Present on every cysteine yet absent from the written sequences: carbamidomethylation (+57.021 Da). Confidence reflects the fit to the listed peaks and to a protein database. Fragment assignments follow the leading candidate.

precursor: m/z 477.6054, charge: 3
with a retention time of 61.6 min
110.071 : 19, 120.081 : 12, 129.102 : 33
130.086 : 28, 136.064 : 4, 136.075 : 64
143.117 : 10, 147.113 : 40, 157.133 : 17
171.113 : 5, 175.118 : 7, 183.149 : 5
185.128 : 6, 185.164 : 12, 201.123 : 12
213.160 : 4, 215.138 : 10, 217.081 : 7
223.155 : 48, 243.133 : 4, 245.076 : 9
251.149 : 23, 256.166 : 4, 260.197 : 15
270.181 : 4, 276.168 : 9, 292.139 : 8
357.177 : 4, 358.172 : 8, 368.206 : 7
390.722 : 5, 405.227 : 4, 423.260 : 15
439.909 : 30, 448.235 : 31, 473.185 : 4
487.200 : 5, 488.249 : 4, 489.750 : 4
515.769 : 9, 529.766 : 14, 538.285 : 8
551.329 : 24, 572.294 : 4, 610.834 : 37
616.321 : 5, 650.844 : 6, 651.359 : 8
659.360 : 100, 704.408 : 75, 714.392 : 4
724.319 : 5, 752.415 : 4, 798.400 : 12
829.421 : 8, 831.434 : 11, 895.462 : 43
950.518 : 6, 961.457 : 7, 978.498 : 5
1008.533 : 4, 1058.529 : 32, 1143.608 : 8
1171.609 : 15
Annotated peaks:
147.113 → y1
260.197 → y2
423.260 → y3
538.285 → y4
752.415 → y6
950.518 → y8
610.834 → y10²⁺
659.360 → y11²⁺
439.909 → y11³⁺
390.722 → b7²⁺
1171.609 → b10
129.102 → y1-H2O
130.086 → y1-NH3
650.844 → y11-NH3²⁺
183.149 → a2
1143.608 → a10
368.206 → internal PNR
136.075 → Y immonium
Possible peptides:
#1 LPNRPTTLDYIK (near certain)
Error: +1.0 ppm | Source protein: Acetyl-coenzyme A carboxylase carboxyl transferase subunit alpha (accA, A0ABM5LZV7) | Protein positions: 65-76 | Organism: Bacillus atrophaeus | Observed mass: 1429.794 Da | Order taken from the database: N3-R4, P5-T6
Probable second peptide in the scan: IEDELDYPGHIK (3+), giving b2 243.133, b4 487.200, y5 551.329, y6 714.392, y7 829.421

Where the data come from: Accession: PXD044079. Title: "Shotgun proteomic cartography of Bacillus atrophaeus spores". The sample is from Bacillus atrophaeus ATCC 9372. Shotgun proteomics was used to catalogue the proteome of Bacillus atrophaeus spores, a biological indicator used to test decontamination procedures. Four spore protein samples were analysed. Conditions of this sample: strain: ATCC 9372; material: spores; extract: SDS-PAGE single band, trypsin digest. Digestion was done with trypsin. Tandem mass spectra were obtained on Q Exactive HF.